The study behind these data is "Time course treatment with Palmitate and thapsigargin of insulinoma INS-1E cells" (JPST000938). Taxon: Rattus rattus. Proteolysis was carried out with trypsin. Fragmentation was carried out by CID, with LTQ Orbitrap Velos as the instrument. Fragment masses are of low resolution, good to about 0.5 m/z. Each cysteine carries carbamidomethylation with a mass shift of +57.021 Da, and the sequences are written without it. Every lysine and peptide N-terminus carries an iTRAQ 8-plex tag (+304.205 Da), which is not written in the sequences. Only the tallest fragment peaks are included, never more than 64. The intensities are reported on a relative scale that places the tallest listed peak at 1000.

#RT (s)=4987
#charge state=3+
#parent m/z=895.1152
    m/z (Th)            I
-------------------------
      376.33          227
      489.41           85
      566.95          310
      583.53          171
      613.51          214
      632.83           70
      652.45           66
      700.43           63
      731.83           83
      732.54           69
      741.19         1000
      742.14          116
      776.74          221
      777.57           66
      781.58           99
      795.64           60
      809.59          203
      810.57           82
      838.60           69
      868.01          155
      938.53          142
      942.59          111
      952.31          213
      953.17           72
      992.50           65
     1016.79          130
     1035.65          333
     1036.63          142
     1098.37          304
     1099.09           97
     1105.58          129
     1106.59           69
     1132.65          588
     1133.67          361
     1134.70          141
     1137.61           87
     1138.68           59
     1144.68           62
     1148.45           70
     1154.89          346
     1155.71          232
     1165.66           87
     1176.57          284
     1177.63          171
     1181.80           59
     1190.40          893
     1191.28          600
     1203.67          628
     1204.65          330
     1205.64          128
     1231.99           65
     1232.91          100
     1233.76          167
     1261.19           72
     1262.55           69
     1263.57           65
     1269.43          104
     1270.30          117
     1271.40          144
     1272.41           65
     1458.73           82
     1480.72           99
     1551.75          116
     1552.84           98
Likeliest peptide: no peptide assigned
Measured neutral mass: 2682.324 Da